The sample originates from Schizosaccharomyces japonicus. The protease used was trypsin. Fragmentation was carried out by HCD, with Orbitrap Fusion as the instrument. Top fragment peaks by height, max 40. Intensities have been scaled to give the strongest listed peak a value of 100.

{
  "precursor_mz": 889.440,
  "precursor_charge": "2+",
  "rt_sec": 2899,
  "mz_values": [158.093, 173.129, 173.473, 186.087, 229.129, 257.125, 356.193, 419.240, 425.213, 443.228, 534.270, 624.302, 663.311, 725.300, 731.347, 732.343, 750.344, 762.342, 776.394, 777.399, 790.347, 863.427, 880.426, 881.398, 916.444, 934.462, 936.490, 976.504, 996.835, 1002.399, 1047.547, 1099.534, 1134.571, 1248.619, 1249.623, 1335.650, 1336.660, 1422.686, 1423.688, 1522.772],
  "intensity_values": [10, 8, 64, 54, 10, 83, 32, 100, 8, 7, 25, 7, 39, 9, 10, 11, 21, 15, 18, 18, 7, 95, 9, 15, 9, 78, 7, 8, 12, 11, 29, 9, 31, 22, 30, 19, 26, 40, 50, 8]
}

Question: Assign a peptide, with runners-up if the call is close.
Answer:
1. NAAVSSNSLASIEDPFR (firm)

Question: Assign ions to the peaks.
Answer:
- 158.09: a2
- 186.09: b2
- 229.13: a3
- 257.13: b3
- 356.19: b4
- 419.24: y3
- 425.21: b5-H2O
- 443.23: b5
- 534.27: y4
- 663.31: y5
- 776.39: y6
- 863.43: y7
- 880.43: parent-H2O 2+
- 916.44: y8-H2O
- 934.46: y8
- 1047.55: y9
- 1134.57: y10
- 1248.62: y11
- 1249.62: y11 M+1
- 1335.65: y12
- 1336.66: y12 M+1
- 1422.69: y13
- 1423.69: y13 M+1

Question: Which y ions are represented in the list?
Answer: y3, y4, y5, y6, y7, y8, y9, y10, y11, y12 and y13.

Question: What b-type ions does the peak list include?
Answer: b2, b3, b4 and b5.